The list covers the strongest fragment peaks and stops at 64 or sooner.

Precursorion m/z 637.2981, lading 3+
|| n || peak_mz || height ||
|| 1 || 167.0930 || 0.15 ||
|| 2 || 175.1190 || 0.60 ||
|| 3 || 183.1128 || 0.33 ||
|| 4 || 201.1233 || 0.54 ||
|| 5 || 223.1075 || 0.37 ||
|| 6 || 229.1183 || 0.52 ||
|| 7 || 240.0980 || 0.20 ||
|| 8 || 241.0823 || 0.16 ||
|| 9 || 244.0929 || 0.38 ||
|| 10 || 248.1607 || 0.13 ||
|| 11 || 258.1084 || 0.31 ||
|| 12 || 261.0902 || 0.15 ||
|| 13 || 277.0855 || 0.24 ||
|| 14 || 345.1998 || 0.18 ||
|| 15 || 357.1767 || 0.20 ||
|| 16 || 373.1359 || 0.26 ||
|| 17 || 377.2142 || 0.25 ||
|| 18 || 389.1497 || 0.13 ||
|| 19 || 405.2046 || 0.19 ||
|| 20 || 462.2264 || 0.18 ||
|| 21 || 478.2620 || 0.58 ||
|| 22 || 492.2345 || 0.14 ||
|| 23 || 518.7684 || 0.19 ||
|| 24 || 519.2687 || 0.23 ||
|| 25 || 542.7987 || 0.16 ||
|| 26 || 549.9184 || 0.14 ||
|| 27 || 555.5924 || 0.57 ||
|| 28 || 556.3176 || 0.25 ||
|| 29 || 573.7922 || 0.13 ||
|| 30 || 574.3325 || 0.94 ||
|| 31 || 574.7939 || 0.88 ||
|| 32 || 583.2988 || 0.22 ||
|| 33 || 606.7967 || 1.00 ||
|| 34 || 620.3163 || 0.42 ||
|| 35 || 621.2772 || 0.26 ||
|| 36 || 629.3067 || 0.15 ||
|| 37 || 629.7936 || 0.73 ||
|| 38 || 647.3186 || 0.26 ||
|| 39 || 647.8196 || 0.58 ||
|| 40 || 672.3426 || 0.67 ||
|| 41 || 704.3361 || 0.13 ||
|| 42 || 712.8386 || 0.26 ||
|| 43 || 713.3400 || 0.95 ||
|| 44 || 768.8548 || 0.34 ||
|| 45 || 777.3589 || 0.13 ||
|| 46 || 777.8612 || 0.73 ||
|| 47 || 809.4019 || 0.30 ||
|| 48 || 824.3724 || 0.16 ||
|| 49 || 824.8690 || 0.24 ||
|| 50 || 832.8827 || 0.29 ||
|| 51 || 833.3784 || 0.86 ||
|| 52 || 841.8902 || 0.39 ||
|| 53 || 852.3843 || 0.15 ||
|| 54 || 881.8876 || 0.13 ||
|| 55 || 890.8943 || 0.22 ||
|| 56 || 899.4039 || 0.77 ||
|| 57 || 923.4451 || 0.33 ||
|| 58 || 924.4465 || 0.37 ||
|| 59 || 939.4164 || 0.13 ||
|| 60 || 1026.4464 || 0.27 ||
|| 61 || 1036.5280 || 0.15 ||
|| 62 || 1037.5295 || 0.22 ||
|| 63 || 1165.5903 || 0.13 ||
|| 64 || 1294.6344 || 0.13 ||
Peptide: LDQEMEQLNHH[+57.0215]TTTR, 90%
Modified residues: carbamidomethylation on H11
Formula: C77H124N26O29S
Precursor error: -1.2 ppm
Backbone bonds with an ion: 11 of 14
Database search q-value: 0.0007
Measured neutral mass: 1908.872 Da
Residues whose order the peaks leave open: L1-D2, E6-Q7
Peak labels: 175.1190 = y1, 201.1233 = a2, 229.1183 = b2, 357.1767 = b3, 373.1359 = int(DQE), 377.2142 = y3, 389.1497 = int(QEM), 405.2046 = y6^2, 462.2264 = y7^2, 478.2620 = y4, 518.7684 = y8^2, 519.2687 = y8^2 isotope, 573.7922 = y9-H2O^2, 647.3186 = y10^2, 672.3426 = y5, 712.8386 = y11^2, 777.3589 = y12^2, 809.4019 = y6, 832.8827 = y13-NH3^2, 923.4451 = y7, 924.4465 = y7 isotope, 1036.5280 = y8

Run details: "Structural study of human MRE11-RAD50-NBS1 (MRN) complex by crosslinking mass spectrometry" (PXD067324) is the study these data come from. The sample material stems from Homo sapiens. Recorded for this sample: material: purified recombinant MRN complex with ATM and DNA; strain: Expi293F (expression host); treatment: BS3 crosslinking with 80 bp dsDNA, ATP and ATM; extract: in-gel trypsin digest. Peptides were generated by digestion with trypsin. The peptides were measured on Orbitrap Exploris 480. Where isotope peaks gave a fragment's charge, it was converted to its singly charged m/z.